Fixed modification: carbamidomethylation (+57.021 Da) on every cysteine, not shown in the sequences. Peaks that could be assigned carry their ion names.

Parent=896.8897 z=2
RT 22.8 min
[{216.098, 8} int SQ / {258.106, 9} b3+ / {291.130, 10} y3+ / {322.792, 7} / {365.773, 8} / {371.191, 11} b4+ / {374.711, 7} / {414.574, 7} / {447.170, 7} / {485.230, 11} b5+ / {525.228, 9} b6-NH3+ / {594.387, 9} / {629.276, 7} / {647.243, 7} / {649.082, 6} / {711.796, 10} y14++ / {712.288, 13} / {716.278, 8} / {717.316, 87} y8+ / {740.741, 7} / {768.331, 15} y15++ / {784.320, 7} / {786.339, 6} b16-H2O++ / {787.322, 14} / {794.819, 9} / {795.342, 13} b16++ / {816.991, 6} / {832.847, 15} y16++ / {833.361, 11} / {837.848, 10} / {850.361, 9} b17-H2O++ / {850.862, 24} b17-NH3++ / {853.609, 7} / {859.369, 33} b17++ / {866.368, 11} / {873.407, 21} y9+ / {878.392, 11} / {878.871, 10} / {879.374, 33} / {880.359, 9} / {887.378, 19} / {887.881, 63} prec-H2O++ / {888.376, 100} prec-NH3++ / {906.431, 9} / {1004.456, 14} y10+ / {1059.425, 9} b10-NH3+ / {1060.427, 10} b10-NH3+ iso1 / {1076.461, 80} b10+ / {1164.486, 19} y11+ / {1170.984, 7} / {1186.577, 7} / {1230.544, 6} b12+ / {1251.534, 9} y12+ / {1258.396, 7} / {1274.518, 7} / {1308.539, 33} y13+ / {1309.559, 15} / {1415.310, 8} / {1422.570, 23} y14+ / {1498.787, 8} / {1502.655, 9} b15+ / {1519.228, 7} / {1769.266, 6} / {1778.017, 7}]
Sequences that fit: {"GAELNGSCMRPGTGNSQG": 0.99}
Mods: only the fixed ones; Error: +1.1 ppm; Neutral mass: 1791.765 Da; Residues whose order the peaks leave open: G1-A2, P11-G12, T13-N15

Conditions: The sample: run type: standard. MS/MS fragmentation: HCD. The sample consists of synthetic peptides.